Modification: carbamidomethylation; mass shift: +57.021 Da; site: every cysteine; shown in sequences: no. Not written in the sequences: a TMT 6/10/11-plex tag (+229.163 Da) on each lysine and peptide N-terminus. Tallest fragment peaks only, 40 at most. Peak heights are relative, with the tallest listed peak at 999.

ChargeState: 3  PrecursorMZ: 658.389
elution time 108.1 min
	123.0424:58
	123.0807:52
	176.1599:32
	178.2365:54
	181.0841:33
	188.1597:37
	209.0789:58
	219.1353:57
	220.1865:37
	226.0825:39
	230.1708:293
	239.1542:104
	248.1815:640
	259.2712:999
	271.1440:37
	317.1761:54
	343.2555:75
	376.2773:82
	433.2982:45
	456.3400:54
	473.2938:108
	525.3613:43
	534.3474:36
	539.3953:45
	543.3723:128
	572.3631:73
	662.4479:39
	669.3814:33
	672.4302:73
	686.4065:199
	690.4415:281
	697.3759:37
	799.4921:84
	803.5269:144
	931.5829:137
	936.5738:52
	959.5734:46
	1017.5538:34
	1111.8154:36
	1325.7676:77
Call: LISFLQNELNVN(-17.03)K - 75%
Measured neutral mass: 1972.145 Da
Labelled peaks:
tag ion 230.1708
b1 343.2555
y1 376.2773
b2 456.3400
y2 473.2938
b3-H2O 525.3613
b3 543.3723
y3 572.3631
a4 662.4479
y4-NH3 669.3814
b4-H2O 672.4302
y4 686.4065
b4 690.4415
y5 799.4921
b5 803.5269
b6 931.5829

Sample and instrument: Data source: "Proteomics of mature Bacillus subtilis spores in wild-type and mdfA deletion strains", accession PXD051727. Sample: Bacillus subtilis PY79. Experimental condition: strain: PY79; material: mature spores; extract: high pH reversed-phase peptide fraction; fraction: 8. Proteins were digested with trypsin. Source instrument: Orbitrap Fusion.